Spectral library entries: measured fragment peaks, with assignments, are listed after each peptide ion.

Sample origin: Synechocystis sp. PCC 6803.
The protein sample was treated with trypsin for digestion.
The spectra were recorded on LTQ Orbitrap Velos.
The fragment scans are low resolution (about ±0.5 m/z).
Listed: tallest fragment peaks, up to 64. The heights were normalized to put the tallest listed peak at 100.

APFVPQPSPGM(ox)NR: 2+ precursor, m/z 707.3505
- 217.1 = 1
- 226.1 = 2
- 245.3 = 3
- 298.4 = 2
- 316.5 = 8
- 317.6 = 1
- 344.5 = 6
- 387.5 = 19 <y7^2>
- 388.4 = 4
- 415.4 = 25 <b4>
- 416.3 = 2 <b4+i>
- 429.5 = 4
- 491.8 = 1
- 494.7 = 1
- 500.4 = 23 <y9^2>
- 503.7 = 1
- 510.1 = 3
- 512.3 = 2
- 549.0 = 1
- 549.9 = 9 <y10^2>
- 590.3 = 5 <y5>
- 613.6 = 2
- 623.2 = 3
- 632.4 = 2
- 640.3 = 12 <b6>
- 641.3 = 3 <b6+i>
- 675.5 = 19
- 688.6 = 3
- 689.4 = 6
- 690.3 = 3
- 697.6 = 3
- 698.5 = 5 <precursor-H2O^2>
- 774.4 = 30 <y7>
- 775.4 = 9 <y7+i>
- 791.5 = 3
- 792.5 = 1
- 803.6 = 1
- 824.3 = 3 <b8>
- 825.5 = 2 <b8+i>
- 840.6 = 1
- 857.4 = 8
- 858.4 = 3
- 878.5 = 1
- 902.4 = 3 <y8>
- 935.4 = 3
- 936.4 = 3
- 987.6 = 2
- 988.4 = 2
- 999.4 = 100 <y9>
- 1000.4 = 41 <y9+i>
- 1001.3 = 4
- 1006.5 = 1
- 1098.5 = 3 <y10>
- 1099.5 = 1 <y10+i>
- 1245.5 = 1
- 1246.6 = 1
- 1263.6 = 2
- 1264.5 = 1
Chance of being right: 0.90
Other possibilities: APFVPQPSP(ox)GMNR (prob. 0.05)

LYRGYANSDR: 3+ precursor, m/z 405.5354
- 136.1 = 5 <imm. Y>
- 157.1 = 2 <y1-H2O>
- 173.1 = 5
- 175.1 = 8 <y1>
- 185.1 = 4
- 186.1 = 3
- 187.2 = 3
- 189.2 = 3
- 193.1 = 4
- 200.1 = 6
- 201.2 = 2
- 205.5 = 3
- 211.2 = 3
- 214.2 = 3
- 215.1 = 4
- 217.2 = 3
- 219.3 = 4
- 221.1 = 5
- 225.2 = 3
- 228.2 = 8
- 229.2 = 8
- 235.3 = 3
- 236.2 = 2
- 237.3 = 14
- 242.2 = 3
- 246.2 = 14
- 249.2 = 14 <a2>
- 273.3 = 16
- 281.8 = 11 <y5^2>
- 290.3 = 11 <y2>
- 313.6 = 56 <y8^3>
- 332.7 = 15
- 349.2 = 90
- 377.5 = 56 <y3>
- 387.5 = 100
- 388.5 = 89
- 394.3 = 50
- 396.7 = 64
- 397.5 = 52
- 461.2 = 22
- 461.8 = 9
- 470.0 = 33 <y8^2>
- 473.3 = 13 <b4-NH3 or y4-H2O>
- 474.3 = 21 <y4-NH3>
- 491.3 = 69 <y4>
- 492.4 = 16 <y4+i>
- 542.6 = 48
- 543.4 = 29
- 545.2 = 14
- 551.4 = 78 <y9^2>
- 552.3 = 9
- 562.2 = 10 <y5>
- 581.4 = 14
- 582.4 = 11
- 611.4 = 23
- 612.4 = 7
- 625.4 = 11
- 636.4 = 4
- 637.4 = 7
- 653.4 = 17 <b5>
- 654.5 = 9 <b5+i>
- 665.4 = 3
- 724.4 = 14 <b6>
- 725.4 = 7
Chance of being right: 0.99